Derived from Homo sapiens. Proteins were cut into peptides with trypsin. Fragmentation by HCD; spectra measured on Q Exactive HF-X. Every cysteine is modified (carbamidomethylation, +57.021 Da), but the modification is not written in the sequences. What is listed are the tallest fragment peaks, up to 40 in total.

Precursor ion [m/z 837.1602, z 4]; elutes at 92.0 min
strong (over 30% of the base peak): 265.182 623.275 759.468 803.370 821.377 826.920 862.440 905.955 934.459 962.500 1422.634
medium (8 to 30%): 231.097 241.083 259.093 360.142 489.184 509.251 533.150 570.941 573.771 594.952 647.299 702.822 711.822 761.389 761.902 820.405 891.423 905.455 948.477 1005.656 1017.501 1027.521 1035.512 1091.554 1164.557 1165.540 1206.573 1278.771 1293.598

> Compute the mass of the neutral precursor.
Neutral mass = 4 × (m/z − 1.00728) = 3344.612 Da.

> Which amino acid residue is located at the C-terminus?
Lysine (K).

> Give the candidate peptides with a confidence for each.
SR[Label:13C(6)]EEDPTLTEEEISAMY[Phospho]SSVNK[Label:2H(4)]PGQLVNK[Label:2H(4)]
How sure: 0.98
Not ruled out: none

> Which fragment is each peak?
231.097 [TE internal] | 241.083 [EE-H2O internal] | 259.093 [EE internal] | 265.182 [y2] | 360.142 [TEE internal] | 489.184 [TEEE internal] | 509.251 [b9-H2O^2+] | 533.150 [SAMY[Phospho] internal] | 573.771 [b10-H2O^2+] | 623.275 [b5] | 647.299 [b11^2+] | 702.822 [b12-H2O^2+] | 711.822 [b12^2+] | 759.468 [y7] | 803.370 [b7-H2O] | 821.377 [b7] | 826.920 [y14^2+] | 862.440 [y15^2+] | 905.955 [y16^2+] | 934.459 [b8] | 962.500 [y17^2+] | 1017.501 [b9-H2O] | 1035.512 [b9] | 1091.554 [y19^2+] | 1164.557 [b10] | 1206.573 [y21^2+] | 1278.771 [y12] | 1293.598 [b11] | 1422.634 [b12]

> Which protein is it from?
Phosphoprotein associated with glycosphingolipid-enriched microdomains 1 (PAG1, Q9NWQ8), residues 301 to 329.

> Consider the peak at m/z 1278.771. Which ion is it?
The peak at m/z 1278.771 comes from y12, that is, the last 12 residues (SSVNKPGQLVNK), charge 1+.